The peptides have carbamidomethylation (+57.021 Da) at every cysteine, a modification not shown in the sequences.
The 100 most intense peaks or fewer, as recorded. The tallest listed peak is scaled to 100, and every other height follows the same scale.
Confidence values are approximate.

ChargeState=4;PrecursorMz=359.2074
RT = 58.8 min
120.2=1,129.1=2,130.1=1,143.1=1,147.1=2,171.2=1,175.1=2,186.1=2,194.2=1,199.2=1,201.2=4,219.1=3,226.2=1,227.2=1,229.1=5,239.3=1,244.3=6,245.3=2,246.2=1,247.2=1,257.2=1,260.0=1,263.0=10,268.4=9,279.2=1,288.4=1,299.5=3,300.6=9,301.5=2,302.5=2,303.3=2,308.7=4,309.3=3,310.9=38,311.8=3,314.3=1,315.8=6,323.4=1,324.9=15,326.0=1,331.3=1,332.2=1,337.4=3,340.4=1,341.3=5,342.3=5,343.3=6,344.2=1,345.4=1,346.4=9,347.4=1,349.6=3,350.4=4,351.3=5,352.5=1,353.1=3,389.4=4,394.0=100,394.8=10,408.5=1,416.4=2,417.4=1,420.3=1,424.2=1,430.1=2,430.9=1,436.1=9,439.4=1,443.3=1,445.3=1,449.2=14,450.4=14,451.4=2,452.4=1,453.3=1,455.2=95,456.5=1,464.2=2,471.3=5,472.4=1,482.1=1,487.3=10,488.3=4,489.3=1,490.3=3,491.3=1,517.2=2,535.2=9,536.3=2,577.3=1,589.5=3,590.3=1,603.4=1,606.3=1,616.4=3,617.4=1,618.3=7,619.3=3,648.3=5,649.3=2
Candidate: AGKYDLAVEALKR
ID confidence: very high
Other candidates: nothing close
Modifications: none; Molecular formula: C64H108N18O19; Mass error: -2.3 ppm; Intensity explained: 55%; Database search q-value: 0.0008; From protein: Gamma-soluble NSF attachment protein (A0A8W8JUG2); Precursor neutral mass: 1432.800 Da; Order taken from the database: Y4-D5, A7-V8, A10-K12
Assigned peaks: 175.1 y1, 229.1 a3, 263.0 y7+++, 268.4 b5++, 300.6 y8+++, 324.9 b6++, 394.0 y7++, 436.1 y11+++, 455.2 y12+++, 487.3 y4, 488.3 y4 M+1, 517.2 b5-H2O, 535.2 b5, 536.3 b5 M+1, 589.5 y10++, 616.4 y5, 617.4 y5 M+1, 648.3 b6, 649.3 b6 M+1

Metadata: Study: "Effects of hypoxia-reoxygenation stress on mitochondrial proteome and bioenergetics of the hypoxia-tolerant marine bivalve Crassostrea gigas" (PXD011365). Species: Magallana gigas. Sample details: material: gill mitochondria; extract: phosphoprotein-enriched mitochondrial proteins. Enzyme used for proteolysis: trypsin. Dissociation method: CID. Fragment masses are of low resolution, good to about 0.5 m/z.